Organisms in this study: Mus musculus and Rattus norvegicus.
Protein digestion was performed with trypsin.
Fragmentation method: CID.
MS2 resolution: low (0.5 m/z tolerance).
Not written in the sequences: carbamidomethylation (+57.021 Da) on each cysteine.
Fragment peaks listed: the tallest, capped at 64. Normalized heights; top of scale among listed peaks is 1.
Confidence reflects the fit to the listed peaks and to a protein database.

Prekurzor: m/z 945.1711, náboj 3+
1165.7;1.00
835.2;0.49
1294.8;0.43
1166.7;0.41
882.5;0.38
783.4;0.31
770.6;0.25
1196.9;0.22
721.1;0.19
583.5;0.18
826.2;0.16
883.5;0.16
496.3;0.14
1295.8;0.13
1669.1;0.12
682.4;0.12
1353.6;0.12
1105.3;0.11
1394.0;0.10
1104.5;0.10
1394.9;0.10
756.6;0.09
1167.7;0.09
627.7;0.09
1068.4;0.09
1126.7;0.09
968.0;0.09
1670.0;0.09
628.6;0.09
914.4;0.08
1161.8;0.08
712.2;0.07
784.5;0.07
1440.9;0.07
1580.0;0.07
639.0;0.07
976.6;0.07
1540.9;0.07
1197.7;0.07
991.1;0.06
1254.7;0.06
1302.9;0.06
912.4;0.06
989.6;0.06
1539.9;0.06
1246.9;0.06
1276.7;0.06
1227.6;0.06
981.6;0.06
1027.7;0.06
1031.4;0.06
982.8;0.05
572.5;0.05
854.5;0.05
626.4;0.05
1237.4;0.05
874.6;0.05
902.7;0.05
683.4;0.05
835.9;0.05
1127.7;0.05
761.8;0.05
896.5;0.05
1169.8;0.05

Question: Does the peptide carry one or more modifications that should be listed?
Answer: No reportable modification.

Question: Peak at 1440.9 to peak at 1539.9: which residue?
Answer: It works out to 99.0, which fits valine (V) (residue mass 99.1).

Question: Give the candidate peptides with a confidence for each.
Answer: {"KTLVALFTDHQWVEPSVVTADLHAR": "99%"}

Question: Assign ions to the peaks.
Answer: 496.3 y4 | 583.5 y11 2+ | 626.4 b6 | 639.0 y12-H2O 2+ | 682.4 y6 | 683.4 y6 isotope | 721.1 b12 2+ | 756.6 b7-NH3 | 770.6 b13 2+ | 783.4 y7 | 784.5 y7 isotope | 826.2 b14-H2O 2+ | 835.2 b14 2+ | 854.5 y15 2+ | 874.6 b8 | 882.5 y8 | 968.0 b17-NH3 2+ or b17-H2O 2+ | 976.6 b17 2+ | 981.6 y9 | 989.6 b9 | 1104.5 y19 2+ | 1126.7 b10 | 1127.7 b10 isotope | 1165.7 y11 | 1166.7 y11 isotope | 1169.8 b21 2+ | 1196.9 y21 2+ | 1237.4 y22-H2O 2+ | 1254.7 b11 | 1276.7 y12-H2O | 1294.8 b23 2+ or y12 | 1302.9 y23 2+ | 1353.6 y24 2+ | 1440.9 b12 | 1539.9 b13 | 1540.9 b13 isotope | 1580.0 y14

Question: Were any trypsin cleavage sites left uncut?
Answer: The count is 1, after K1.